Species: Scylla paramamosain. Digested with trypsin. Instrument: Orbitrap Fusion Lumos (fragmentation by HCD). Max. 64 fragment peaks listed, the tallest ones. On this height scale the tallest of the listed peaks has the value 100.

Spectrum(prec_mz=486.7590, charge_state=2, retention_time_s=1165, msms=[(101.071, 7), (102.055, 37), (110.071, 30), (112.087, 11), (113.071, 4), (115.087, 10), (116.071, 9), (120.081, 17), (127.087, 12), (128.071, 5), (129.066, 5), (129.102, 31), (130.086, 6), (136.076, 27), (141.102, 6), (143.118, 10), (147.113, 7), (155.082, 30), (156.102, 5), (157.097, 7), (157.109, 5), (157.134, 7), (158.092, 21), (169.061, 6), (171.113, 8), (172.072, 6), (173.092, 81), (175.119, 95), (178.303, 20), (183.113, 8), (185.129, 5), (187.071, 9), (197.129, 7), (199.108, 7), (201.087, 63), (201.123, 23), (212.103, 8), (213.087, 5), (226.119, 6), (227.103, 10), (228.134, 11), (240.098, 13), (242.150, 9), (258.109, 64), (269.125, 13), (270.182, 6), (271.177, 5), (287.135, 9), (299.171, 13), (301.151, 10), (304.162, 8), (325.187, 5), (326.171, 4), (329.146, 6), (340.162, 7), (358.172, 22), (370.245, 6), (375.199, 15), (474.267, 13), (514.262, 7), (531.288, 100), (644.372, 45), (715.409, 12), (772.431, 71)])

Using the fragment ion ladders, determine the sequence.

Precursor at m/z 486.7590 and 2+, hence neutral mass 971.503 Da.

y-ion series, C-terminus onward, starting at 19.018 (water plus a proton):
y1 175.119: +156.101 = R
y2 304.162: +129.043 = E
y3 375.199: +71.037 = A
y4 474.267: +99.068 = V
y5 531.288: +57.021 = G
y6 644.372: +113.084 = L/I
y7 715.409: +71.037 = A
y8 772.431: +57.022 = G
From the last y ion up to MH+: 200.08 = a gap that may be A + E, or C + P (this step gives no order)

b ladder, read from the N-terminal end, beginning with a proton (1.007):
b2 201.087: +200.080 = a gap that may be A + E, or C + P (this step gives no order)
b3 258.109: +57.022 = G
b4 329.146: +71.037 = A

So far the sequence reads [200.080 Da]GALGVAER, with masses in place of the unread parts. Each L may be isoleucine.

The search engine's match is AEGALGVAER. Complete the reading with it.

- AE: calculated 200.080, observed 200.080
Its calculated mass is 971.504 Da, and the precursor gives 971.503.

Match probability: 0.99
Interpreted peaks: 101.07 is internal GA-CO, 102.06 is Imm-E, 112.09 is Imm-R-NH3, 129.07 is internal GA, 129.10 is internal GV-CO, 143.12 is internal LG-CO, 157.10 is internal GV, 157.11 is y1-H2O, 157.13 is internal AL-CO, 158.09 is y1-NH3, 169.06 is internal EG-H2O, 171.11 is internal LG, 173.09 is a2, 175.12 is y1, 185.13 is internal AL, 187.07 is internal EG, 201.09 is b2, 228.13 is internal GVA, 240.10 is b3-H2O, 242.15 is internal GAL, 258.11 is b3, 270.18 is internal LGV, 287.14 is y2-NH3, 299.17 is internal GALG, 301.15 is a4, 304.16 is y2, 329.15 is b4, 358.17 is y3-NH3, 375.20 is y3, 474.27 is y4, 514.26 is y5-NH3, 531.29 is y5, 644.37 is y6, 715.41 is y7, 772.43 is y8